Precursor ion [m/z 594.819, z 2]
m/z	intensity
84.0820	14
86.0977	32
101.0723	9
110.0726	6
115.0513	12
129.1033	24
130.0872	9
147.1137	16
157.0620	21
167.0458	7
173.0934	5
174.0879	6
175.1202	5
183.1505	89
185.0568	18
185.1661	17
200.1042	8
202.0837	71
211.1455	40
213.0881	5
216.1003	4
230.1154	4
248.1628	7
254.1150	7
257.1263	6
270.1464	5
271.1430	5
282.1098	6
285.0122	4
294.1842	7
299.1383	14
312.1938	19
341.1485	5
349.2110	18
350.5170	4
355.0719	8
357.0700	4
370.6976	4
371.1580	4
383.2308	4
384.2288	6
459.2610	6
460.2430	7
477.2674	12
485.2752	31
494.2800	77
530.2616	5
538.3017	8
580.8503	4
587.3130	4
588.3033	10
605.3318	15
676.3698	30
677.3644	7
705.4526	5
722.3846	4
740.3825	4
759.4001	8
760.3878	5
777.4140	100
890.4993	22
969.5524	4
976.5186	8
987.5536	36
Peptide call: SNPLTAQQTTK [99%]
Calculated mass: 1187.6146 Da
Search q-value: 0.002
Order not shown by the fragments: S1-N2
Fragment ions: 147.11 [y1] | 248.16 [y2] | 349.21 [y3] | 477.27 [y4] | 605.33 [y5] | 676.37 [y6] | 777.41 [y7] | 890.50 [y8] | 987.55 [y9] | 494.28 [y9 2+] | 202.08 [b2] | 299.14 [b3] | 129.10 [y1-H2O] | 130.09 [y1-NH3] | 459.26 [y4-H2O] | 460.24 [y4-NH3] | 587.31 [y5-H2O] | 588.30 [y5-NH3] | 759.40 [y7-H2O] | 760.39 [y7-NH3] | 969.55 [y9-H2O] | 485.28 [y9-H2O 2+] | 185.06 [b2-NH3] | 282.11 [b3-NH3] | 174.09 [a2] | 271.14 [a3] | 173.09 [internal TA] | 183.15 [internal PL-CO] | 200.10 [internal AQ] | 211.15 [internal PL] | 230.12 [internal QT] | 257.13 [internal QQ] | 294.18 [internal PLT-H2O] | 312.19 [internal PLT] | 383.23 [internal PLTA] | 84.08 [immonium K-NH3] | 86.10 [immonium L/I] | 101.07 [immonium Q]

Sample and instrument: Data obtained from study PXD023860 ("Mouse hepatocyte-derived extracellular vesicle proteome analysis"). Species of origin: Mus musculus. Sample conditions: strain: AML12; material: extracellular vesicles from hepatocyte conditioned medium; genotype: wild type; medium: serum-free medium; time: 48 h conditioning; extract: ultracentrifugation EV pellet. The sample was digested using trypsin. The mass spectrometer was Q Exactive.